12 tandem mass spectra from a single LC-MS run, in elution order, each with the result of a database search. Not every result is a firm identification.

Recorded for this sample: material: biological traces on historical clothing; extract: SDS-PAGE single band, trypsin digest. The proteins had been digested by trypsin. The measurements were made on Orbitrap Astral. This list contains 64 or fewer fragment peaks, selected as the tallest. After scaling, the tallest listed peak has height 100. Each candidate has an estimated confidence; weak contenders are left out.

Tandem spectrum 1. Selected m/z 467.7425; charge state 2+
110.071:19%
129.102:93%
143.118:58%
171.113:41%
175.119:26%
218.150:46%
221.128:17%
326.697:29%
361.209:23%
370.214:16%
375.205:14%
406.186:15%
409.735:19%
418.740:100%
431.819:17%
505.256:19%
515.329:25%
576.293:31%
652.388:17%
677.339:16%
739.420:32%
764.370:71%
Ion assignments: a(2)+ (143.118), b(2)+ (171.113), y(1)+ (175.119), y(3)+ (406.186), y(4)+ (505.256), y(5)+ (576.293), y(6)+ (677.339), y(7)+ (764.370)
Best candidate: VASTAVC[+57.0215]AR
Conf.: 0.99
Close rivals: none in contention
Modifications: carbamidomethylation on C7
Residues whose order the peaks leave open: V1-A2, C7-A8

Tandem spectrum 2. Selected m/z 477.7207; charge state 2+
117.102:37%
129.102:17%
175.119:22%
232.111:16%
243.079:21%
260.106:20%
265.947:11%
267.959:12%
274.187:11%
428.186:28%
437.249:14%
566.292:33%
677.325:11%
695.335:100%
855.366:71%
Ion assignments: y(1)+ (175.119), a(2)+ (232.111), b(2)+ (260.106), y(2)+ (274.187), y(6)++ (428.186), y(3)+ (437.249), y(4)+ (566.292), y(5)-H2O+ (677.325), y(5)+ (695.335), y(6)+ (855.366)
Best candidate: VC[+57.0215]EEYVR
Conf.: 0.99
Close rivals: none in contention
Modifications: carbamidomethylation on C2
Residues whose order the peaks leave open: none

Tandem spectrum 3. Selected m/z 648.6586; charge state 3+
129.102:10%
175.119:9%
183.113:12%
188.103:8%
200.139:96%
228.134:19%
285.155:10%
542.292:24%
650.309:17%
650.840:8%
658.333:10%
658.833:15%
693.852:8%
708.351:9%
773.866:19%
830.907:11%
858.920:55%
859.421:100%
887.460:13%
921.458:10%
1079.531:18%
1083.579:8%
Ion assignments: y(1)+ (175.119), a(2)+ (200.139), b(2)+ (228.134), b(3)+ (285.155), y(12)++ (658.333), y(12)++ iso1 (658.833), y(13)++ (693.852), y(6)+ (708.351), y(14)++ (773.866), y(16)++ (858.920), y(16)++ iso1 (859.421), y(10)+ (1079.531)
Best candidate: NIGIC[+57.0215]AHVDAGKTTTTER
Conf.: 0.90
Close rivals: none in contention
Modifications: carbamidomethylation on C5
Residues whose order the peaks leave open: N1-I2, H7-V8, D9-K12, T13-E17

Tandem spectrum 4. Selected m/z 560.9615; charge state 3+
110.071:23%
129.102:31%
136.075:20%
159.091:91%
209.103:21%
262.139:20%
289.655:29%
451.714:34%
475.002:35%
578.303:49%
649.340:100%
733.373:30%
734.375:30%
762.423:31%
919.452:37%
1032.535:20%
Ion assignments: Imm-H (110.071), y(1)-H2O+ (129.102), Imm-W (159.091), b(2)+ (209.103), y(2)+ (262.139), b(6)++ (289.655), y(7)-NH3++ (451.714), b(6)+ (578.303), b(7)+ (649.340), y(6)+ (733.373), b(8)+ (762.423), y(7)+ (919.452), y(8)+ (1032.535)
Best candidate: HALQGAALWDEVKDK
Conf.: 0.90
Close rivals: none in contention
Modifications: none
Residues whose order the peaks leave open: H1-A2, L3-A6, D10-K13, D14-K15

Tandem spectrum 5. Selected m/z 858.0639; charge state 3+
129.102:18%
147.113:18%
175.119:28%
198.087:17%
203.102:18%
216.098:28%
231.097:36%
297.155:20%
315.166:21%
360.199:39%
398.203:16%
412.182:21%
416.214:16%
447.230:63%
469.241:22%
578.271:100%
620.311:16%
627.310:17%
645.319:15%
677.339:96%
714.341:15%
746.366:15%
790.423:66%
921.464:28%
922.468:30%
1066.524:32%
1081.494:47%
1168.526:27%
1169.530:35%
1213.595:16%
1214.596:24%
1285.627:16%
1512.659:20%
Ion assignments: y(1)+ (175.119), b(3)-H2O+ (198.087), b(3)+ (216.098), b(4)-H2O+ (297.155), b(4)+ (315.166), y(3)+ (360.199), b(5)-H2O+ (398.203), b(5)+ (416.214), y(4)+ (447.230), b(6)-H2O+ (469.241), y(5)+ (578.271), b(8)-H2O+ (627.310), b(8)+ (645.319), y(6)+ (677.339), b(9)-H2O+ (714.341), y(7)+ (790.423), y(8)+ (921.464), y(8)+ iso1 (922.468), y(9)+ (1081.494), y(10)+ (1168.526), y(10)+ iso1 (1169.530), y(14)+ (1512.659)
Best candidate: GGTVTAGTSSQITDGASC[+57.0215]MIVMSGQR
Conf.: 0.99
Close rivals: none in contention
Modifications: carbamidomethylation on C18
Residues whose order the peaks leave open: G1-T3, A6-T8, S9-I12, T13-A16, G24-Q25

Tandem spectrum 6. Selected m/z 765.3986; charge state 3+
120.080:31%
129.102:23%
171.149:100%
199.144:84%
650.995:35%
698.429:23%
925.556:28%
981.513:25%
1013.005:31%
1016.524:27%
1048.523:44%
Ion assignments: y(1)-H2O+ (129.102), a(2)+ (171.149), b(2)+ (199.144), y(7)+ (698.429), y(10)+ (925.556), y(21)++ (1013.005), y(22)-CH4SO++ (1016.524), y(22)++ (1048.523)
Best candidate: VVAGTGSDM[+15.9949]YSAITGGIGALRGPK
Conf.: 0.60
Close rivals: none in contention

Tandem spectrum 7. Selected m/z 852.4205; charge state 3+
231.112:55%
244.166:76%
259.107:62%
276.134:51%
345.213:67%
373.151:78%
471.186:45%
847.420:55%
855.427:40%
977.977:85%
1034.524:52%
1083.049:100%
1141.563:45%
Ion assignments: y(2)+ (244.166), b(2)-NH3+ (259.107), b(2)+ (276.134), y(3)+ (345.213), b(3)-H2O+ (373.151), b(4)-NH3+ (471.186), y(15)++ (855.427), y(18)++ (977.977), y(19)++ (1034.524), y(20)++ (1083.049)
Best candidate: QFDPLTGSPITHEAC[+57.0215]DQLTVTPK
Conf.: 0.90
Close rivals: none in contention
Modifications: carbamidomethylation on C15
Residues whose order the peaks leave open: Q1-F2, T6-S8, P9-V20, P22-K23

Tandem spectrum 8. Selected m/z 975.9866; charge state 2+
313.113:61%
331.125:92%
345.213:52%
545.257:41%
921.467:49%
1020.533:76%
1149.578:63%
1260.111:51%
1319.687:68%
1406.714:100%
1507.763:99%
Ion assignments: b(4)-H2O+ (313.113), b(4)+ (331.125), y(3)+ (345.213), b(6)+ (545.257), y(8)+ (921.467), y(9)+ (1020.533), y(10)+ (1149.578), y(12)+ (1319.687), y(13)+ (1406.714), y(14)+ (1507.763)
Best candidate: GGDTITSGLEVTWTSTPTK
Conf.: 0.90
Close rivals: none in contention
Modifications: none
Residues whose order the peaks leave open: G1-T4, G8-L9, T12-T16, P17-K19

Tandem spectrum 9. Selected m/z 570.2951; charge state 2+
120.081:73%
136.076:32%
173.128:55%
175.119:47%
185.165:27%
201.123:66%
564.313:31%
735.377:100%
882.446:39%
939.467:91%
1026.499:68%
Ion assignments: Imm-F (120.081), a(2)+ (173.128), y(1)+ (175.119), b(2)+ (201.123), y(4)+ (564.313), y(6)+ (735.377), y(7)+ (882.446), y(8)+ (939.467), y(9)+ (1026.499)
Best candidate: LSGFGNFELR
Conf.: 0.99
Close rivals: none in contention
Modifications: none
Residues whose order the peaks leave open: G5-N6, F7-L9

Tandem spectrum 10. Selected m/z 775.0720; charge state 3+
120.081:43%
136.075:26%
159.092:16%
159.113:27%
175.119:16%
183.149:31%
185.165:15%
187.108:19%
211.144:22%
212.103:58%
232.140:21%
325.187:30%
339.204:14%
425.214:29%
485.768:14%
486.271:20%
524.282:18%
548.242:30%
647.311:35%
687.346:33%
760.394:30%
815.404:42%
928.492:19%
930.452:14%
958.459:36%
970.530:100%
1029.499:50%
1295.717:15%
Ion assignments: Imm-Y (136.075), y(1)+ (175.119), internal-LP-CO (183.149), internal-LP (211.144), internal-PN (212.103), y(2)+ (232.140), internal-PNL (325.187), y(9)++ (485.768), y(5)+ (548.242), y(6)+ (647.311), y(7)+ (760.394), b(9)+ (958.459), y(9)+ (970.530), b(10)+ (1029.499)
Best candidate: TEVHYGSALAPNLPILVSNDGR
Conf.: 0.90
Close rivals: none in contention
Modifications: none
Residues whose order the peaks leave open: T1-L9, P11-L13, P14-I15, S18-D20
Probably co-isolated: SVFPIQSYSGNSELQYVSYR (3+, m/z 775.38): b(2)+ (187.108), y(3)+ (425.214), y(4)+ (524.282), y(5)+ (687.346), y(6)+ (815.404), y(7)+ (928.492)

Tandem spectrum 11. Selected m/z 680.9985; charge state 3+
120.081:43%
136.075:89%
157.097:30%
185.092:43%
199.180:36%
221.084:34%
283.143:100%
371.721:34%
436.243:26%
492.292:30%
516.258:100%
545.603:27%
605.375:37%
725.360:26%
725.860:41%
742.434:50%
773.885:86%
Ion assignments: Imm-F (120.081), Imm-Y (136.075), internal-PS-CO (157.097), internal-PS (185.092), a(2)+ (283.143), y(6)++ (371.721), y(4)+ (492.292), y(5)+ (605.375), y(13)++ (725.360), y(13)++ iso1 (725.860), y(6)+ (742.434), y(14)++ (773.885)
Best candidate: YFPSPGGSDEYVHLFLGR
Conf.: 0.90
Close rivals: none in contention
Modifications: none
Residues whose order the peaks leave open: Y1-S4, G6-V12, F15-R18

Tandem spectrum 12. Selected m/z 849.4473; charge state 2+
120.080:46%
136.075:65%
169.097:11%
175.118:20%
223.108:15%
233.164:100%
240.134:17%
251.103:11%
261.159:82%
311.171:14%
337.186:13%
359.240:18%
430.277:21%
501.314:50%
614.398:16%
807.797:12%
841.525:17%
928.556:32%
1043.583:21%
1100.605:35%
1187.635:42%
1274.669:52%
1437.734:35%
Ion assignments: Imm-F (120.080), Imm-Y (136.075), y(1)+ (175.118), internal-YS-CO (223.108), a(2)+ (233.164), internal-YS (251.103), b(2)+ (261.159), y(3)+ (359.240), y(4)+ (430.277), y(5)+ (501.314), y(6)+ (614.398), y(8)+ (841.525), y(9)+ (928.556), y(10)+ (1043.583), y(11)+ (1100.605), y(12)+ (1187.635), y(13)+ (1274.669), y(14)+ (1437.734)
Best candidate: FLYSSGDSNLLAAALR
Conf.: 0.99
Close rivals: none in contention
Modifications: none
Residues whose order the peaks leave open: F1-L2, N9-L10, A14-L15